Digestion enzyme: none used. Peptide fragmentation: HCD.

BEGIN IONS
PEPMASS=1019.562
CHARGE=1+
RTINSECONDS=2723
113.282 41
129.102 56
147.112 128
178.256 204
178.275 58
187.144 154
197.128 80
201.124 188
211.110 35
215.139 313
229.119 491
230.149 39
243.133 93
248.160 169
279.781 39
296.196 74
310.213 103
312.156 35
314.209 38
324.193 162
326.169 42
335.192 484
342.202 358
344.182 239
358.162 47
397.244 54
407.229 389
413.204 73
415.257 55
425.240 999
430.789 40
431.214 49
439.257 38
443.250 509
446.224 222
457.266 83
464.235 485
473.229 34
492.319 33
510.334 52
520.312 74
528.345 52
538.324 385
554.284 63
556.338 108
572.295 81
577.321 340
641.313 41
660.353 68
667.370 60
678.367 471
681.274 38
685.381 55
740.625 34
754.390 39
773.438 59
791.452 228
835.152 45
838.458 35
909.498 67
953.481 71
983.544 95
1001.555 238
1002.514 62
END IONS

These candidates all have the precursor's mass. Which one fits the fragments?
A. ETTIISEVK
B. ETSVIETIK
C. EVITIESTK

It's C: EVITIESTK. Matched b and y fragment ions: 1 for A, 1 for B and 12 for C.

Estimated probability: 99%
Matched peaks:
129.102,y1-H2O
147.112,y1
187.144,IT-CO internal
197.128,IT-H2O internal
201.124,a2
215.139,IT internal
229.119,b2
230.149,y2-H2O
243.133,IE internal
248.160,y2
314.209,a3
326.169,TIE-H2O internal
335.192,y3
342.202,b3
344.182,TIE internal
415.257,a4
425.240,b4-H2O
431.214,TIES internal
443.250,b4
446.224,y4-H2O
457.266,ITIE internal
464.235,y4
538.324,b5-H2O
556.338,b5
577.321,y5
660.353,y6-H2O
667.370,b6-H2O
678.367,y6
685.381,b6
773.438,y7-H2O
791.452,y7
1001.555,p-H2O